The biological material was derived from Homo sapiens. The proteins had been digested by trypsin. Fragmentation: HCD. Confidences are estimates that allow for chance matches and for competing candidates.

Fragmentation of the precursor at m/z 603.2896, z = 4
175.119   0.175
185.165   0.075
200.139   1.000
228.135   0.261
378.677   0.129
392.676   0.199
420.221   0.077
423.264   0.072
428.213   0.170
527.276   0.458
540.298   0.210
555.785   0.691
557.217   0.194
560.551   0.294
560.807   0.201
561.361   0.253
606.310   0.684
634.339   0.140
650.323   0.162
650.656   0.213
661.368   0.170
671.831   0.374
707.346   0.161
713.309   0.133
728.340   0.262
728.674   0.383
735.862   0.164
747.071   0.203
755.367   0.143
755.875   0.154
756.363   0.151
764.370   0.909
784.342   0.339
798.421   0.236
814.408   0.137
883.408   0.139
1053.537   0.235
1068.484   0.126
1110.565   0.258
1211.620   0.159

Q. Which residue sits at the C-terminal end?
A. R (arginine).

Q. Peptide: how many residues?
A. 24 residues in total.

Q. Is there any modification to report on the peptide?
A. Yes. Modification list: oxidation on M4.

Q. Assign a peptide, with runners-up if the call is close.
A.
  NISM[+15.9949]HNAVGGAMTGPGTHQLSSAR | 0.99

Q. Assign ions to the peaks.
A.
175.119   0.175 [y1]
185.165   0.075 [n/a]
200.139   1.000 [a2]
228.135   0.261 [b2]
378.677   0.129 [n/a]
392.676   0.199 [b7²⁺]
420.221   0.077 [y4]
423.264   0.072 [n/a]
428.213   0.170 [n/a]
527.276   0.458 [y10²⁺]
540.298   0.210 [n/a]
555.785   0.691 [y11²⁺]
557.217   0.194 [n/a]
560.551   0.294 [n/a]
560.807   0.201 [n/a]
561.361   0.253 [n/a]
606.310   0.684 [y12²⁺]
634.339   0.140 [n/a]
650.323   0.162 [y20³⁺]
650.656   0.213 [y20³⁺ isotope]
661.368   0.170 [y6]
671.831   0.374 [y13²⁺]
707.346   0.161 [y14²⁺]
713.309   0.133 [b6]
728.340   0.262 [y22³⁺]
728.674   0.383 [y22³⁺ isotope]
735.862   0.164 [y15²⁺]
747.071   0.203 [n/a]
755.367   0.143 [y16-H2O²⁺]
755.875   0.154 [y16-H2O²⁺ isotope]
756.363   0.151 [n/a]
764.370   0.909 [y16²⁺]
784.342   0.339 [b7]
798.421   0.236 [y7]
814.408   0.137 [n/a]
883.408   0.139 [b8]
1053.537   0.235 [y10]
1068.484   0.126 [b11]
1110.565   0.258 [y11]
1211.620   0.159 [y12]

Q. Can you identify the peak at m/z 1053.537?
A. The peak at m/z 1053.537 is assigned to y10, which represents the last 10 residues (PGTHQLSSAR), charge 1+.

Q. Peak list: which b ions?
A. b2, b6, b7, b8 and b11.

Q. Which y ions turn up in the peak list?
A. y1, y4, y6, y7, y10, y11, y12, y13, y14, y15, y16, y20 and y22.

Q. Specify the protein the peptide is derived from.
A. Cyclic AMP-responsive element-binding protein 5 (CREB5, Q02930), residues 98 to 121.